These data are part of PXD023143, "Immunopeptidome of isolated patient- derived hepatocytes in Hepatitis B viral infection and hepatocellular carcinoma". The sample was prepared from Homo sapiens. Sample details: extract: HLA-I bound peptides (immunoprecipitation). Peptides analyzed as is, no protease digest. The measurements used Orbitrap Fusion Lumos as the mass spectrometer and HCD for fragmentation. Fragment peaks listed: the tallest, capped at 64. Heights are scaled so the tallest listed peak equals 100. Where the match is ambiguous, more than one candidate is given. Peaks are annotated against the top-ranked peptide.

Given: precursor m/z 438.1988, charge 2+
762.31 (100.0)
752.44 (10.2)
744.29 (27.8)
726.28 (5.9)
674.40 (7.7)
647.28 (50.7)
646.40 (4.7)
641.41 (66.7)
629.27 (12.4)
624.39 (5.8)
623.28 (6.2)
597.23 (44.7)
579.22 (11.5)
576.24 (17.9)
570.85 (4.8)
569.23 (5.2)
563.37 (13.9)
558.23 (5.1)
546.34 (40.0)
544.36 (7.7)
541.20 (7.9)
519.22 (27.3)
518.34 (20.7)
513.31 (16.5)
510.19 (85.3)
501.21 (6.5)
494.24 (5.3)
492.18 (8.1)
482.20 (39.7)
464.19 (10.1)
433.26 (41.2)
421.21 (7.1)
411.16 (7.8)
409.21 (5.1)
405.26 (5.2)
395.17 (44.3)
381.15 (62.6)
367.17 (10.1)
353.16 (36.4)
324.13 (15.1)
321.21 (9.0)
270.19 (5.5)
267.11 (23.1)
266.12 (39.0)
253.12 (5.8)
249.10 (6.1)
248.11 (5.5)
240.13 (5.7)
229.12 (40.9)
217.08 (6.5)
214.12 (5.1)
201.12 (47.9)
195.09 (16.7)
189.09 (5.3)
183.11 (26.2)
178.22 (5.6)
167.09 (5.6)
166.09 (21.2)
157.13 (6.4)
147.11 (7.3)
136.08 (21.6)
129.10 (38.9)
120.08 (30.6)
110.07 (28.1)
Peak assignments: y1 +F (166.09), y2 +S (253.12), y4 +HE (519.22), y5 +G (576.24), y6 +A (647.28), y7 +D (762.31), b2 +ID (229.12), b5 +AGH (494.24), b6 +E (623.28), y4-H2O (501.21), y5-H2O (558.23), y6-H2O (629.27), y7-H2O (744.29), a2 (201.12), int AGH (266.12), int GHE (324.13), int DAGH (381.15), int AGHE (395.17), int GHES (411.16), immonium H (110.07), immonium F (120.08)
Peptide call: IDAGHESF, probability 0.99
Elemental formula: C38H54N10O14; Calculated monoisotopic mass: 874.3821 Da; Mass error: +1.1 ppm; Share of listed intensity explained: 45%; Bonds covered: 7 of 7; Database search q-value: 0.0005; Organism: Homo sapiens; Neutral mass: 874.383 Da; Order not shown by the fragments: none